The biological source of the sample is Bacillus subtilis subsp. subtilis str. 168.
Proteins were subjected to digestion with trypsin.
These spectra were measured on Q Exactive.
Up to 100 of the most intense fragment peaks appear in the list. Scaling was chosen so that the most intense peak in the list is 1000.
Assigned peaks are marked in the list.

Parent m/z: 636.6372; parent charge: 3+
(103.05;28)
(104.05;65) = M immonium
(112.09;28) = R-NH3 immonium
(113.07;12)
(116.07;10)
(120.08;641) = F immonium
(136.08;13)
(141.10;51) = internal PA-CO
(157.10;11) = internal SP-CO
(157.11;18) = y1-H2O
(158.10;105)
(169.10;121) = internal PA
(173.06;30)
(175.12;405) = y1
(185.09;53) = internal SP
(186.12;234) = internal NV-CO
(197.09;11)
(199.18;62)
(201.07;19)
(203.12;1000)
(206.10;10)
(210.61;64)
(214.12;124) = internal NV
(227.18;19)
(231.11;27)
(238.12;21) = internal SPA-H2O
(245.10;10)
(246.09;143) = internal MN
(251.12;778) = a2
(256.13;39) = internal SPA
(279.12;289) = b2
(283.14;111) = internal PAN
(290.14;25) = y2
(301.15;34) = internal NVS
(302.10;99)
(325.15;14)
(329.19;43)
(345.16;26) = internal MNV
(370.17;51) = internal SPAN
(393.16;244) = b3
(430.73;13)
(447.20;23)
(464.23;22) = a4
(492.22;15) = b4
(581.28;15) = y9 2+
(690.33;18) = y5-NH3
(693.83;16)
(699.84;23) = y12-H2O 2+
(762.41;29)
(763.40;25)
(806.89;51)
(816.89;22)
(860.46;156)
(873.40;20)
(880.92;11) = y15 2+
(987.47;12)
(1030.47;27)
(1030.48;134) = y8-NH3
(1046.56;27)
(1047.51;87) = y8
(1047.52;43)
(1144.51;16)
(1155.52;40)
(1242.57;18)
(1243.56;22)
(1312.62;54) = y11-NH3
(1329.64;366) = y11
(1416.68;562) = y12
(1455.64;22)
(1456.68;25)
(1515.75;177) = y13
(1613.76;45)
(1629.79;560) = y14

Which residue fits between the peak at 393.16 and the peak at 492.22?
They sit 99.06 apart, and that matches valine (V) (residue mass 99.07).

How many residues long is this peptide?
Length: 16 residues.

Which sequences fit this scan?
FMNVSPANPGWFNRDR
Confidence in the match: near certain, 99%

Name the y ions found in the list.
y1, y2, y8, y9, y11, y12, y13, y14 and y15.

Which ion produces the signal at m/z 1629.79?
m/z 1629.79: y14, the last 14 residues (NVSPANPGWFNRDR), charge 1+.

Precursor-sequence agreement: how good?
The calculated m/z equals 636.6372; accordingly, the error equals 0.0 ppm.

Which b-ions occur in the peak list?
b2, b3 and b4.